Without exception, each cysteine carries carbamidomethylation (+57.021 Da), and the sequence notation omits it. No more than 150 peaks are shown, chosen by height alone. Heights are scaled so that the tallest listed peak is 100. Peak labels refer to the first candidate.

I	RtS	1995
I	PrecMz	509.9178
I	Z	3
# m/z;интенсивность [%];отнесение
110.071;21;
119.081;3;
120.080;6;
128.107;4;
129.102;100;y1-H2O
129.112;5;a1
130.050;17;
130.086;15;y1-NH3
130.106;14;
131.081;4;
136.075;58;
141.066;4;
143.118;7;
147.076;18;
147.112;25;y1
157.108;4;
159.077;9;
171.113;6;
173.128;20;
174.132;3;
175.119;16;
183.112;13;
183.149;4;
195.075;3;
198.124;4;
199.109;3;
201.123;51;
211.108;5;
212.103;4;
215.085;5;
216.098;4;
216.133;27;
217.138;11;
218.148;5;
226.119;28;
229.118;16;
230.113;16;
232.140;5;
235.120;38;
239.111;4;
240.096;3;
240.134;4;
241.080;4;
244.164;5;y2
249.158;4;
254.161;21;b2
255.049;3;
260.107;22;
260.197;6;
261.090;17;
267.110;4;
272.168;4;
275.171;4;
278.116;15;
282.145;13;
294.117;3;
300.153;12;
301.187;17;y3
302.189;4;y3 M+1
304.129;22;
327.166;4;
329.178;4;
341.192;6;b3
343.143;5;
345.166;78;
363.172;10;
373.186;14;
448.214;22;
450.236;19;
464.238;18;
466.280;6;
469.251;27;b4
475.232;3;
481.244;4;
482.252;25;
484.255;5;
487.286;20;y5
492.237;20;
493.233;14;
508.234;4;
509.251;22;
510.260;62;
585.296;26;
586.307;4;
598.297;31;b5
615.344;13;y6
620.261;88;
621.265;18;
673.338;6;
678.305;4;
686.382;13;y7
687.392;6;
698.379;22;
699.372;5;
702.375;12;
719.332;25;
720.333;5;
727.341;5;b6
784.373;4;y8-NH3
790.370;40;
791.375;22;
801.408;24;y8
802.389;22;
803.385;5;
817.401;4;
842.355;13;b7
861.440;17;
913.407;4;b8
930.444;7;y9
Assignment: RPSQEEDAQSVGPK, almost certain
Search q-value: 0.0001
Protein: Cryptochrome-1 (Cry1, P97784)
Observed mass: 1526.732 Da
Order not fixed by the main ion series: R1-P2, S10-V11

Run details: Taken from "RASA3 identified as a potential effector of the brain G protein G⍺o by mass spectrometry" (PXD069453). Organism(s): Mus musculus. Sample conditions: material: whole brain lysate immunoprecipitate; treatment: control IgG IP; extract: gel plug in-gel tryptic digest. Cleaved with trypsin. Mass spectrometer: Q Exactive Plus. Fragmentation method: HCD.